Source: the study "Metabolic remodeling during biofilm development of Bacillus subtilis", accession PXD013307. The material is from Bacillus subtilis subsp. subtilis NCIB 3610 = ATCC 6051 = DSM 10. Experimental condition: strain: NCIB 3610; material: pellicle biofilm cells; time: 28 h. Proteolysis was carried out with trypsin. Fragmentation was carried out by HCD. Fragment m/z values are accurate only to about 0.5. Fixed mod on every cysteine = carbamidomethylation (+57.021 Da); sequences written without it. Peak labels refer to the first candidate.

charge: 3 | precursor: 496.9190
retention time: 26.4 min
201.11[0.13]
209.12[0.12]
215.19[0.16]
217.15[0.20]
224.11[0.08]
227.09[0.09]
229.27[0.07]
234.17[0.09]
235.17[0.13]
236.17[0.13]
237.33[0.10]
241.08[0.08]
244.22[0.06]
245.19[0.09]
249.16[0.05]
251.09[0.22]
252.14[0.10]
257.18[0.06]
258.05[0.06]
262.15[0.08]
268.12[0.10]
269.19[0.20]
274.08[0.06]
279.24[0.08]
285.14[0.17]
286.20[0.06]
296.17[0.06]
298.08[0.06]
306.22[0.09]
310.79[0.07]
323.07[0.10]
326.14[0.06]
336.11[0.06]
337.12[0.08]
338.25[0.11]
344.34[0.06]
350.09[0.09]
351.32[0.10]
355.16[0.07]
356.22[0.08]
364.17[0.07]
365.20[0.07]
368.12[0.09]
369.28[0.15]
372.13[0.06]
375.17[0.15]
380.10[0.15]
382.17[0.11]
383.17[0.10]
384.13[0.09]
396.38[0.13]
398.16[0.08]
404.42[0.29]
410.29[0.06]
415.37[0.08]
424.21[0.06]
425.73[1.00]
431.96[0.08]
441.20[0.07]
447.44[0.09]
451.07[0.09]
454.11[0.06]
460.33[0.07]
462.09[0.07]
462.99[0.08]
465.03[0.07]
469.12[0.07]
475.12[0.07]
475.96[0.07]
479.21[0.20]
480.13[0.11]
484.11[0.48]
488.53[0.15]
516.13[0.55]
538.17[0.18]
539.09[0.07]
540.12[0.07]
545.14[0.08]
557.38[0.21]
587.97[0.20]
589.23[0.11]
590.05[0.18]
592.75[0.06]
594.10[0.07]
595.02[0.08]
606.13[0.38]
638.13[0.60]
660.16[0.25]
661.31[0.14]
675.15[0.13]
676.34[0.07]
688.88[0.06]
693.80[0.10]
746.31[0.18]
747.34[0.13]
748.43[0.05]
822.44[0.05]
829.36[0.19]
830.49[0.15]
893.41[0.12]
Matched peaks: 425.73 (y10+++), 638.13 (y10++), 516.13 (y8++), 538.17 (y4), 746.31 (y6), 215.19 (b2), 375.17 (y3), 675.15 (y5), 893.41 (y7), 589.23 (y9++), 447.44 (y7++), 262.15 (y2), 441.20 (b4-H2O), 539.09 (y4 iso1), 676.34 (y5 iso1)
Best match: LTPFHM[+15.9949]AHYISR (prob. 99%)
Modified residues: oxidation on M6; Formula: C68H101N19O17S; Monoisotopic mass: 1487.7344 Da; Share of listed intensity explained: 28%; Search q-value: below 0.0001; Organism: Bacillus subtilis; Observed mass: 1487.735 Da; Order not shown by the fragments: L1-T2, S11-R12